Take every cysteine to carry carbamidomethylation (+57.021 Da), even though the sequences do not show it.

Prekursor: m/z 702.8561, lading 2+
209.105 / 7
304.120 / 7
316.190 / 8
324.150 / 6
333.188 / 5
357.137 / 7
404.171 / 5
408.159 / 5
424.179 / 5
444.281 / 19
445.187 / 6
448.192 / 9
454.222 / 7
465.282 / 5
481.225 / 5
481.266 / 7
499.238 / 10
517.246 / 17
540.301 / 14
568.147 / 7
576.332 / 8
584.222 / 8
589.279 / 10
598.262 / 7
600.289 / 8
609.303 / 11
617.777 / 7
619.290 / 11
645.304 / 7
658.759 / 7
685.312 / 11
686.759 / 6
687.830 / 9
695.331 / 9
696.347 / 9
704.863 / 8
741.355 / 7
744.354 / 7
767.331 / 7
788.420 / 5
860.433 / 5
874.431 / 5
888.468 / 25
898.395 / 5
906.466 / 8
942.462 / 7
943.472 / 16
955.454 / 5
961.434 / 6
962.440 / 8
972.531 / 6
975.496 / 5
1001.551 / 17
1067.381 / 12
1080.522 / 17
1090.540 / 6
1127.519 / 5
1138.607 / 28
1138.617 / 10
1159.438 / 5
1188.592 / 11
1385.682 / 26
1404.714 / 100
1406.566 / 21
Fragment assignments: 444.28 is y4+ | 888.47 is y8+ | 1001.55 is y9+ +I | 1138.61 is y10+ +H | 404.17 is b3+ +EHH | 517.25 is b4+ +I | 961.43 is b8+ | 481.23 is b8++ | 499.24 is b4-H2O+ | 600.29 is b5-H2O+ | 1127.52 is b10-H2O+ | 1404.71 is precursor+ | 465.28 is int HITI
Peptide matches: {"EHHITIDDPSLK": 0.90}
Modifications: none
Calculated monoisotopic mass: 1403.7045 Da
Precursor mass error: -4.9 ppm
Bonds covered: 4 of 11
Protein's organism: Mus musculus
Precursor neutral mass: 1403.698 Da
Order not fixed by the main ion series: E1-H2, T5-D8, P9-K12

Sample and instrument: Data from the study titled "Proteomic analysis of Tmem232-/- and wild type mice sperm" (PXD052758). Organism: Mus musculus. Recorded for this sample: material: sperm from caudal epididymis; time: 8 weeks old; multiplexed genotypes: Tmem232 knockout and wild type. The peptides come from proteins digested with trypsin. MS instrument: timsTOF Pro. The peak lists were processed by MaxQuant, which moves fragments of known charge to their 1+ m/z.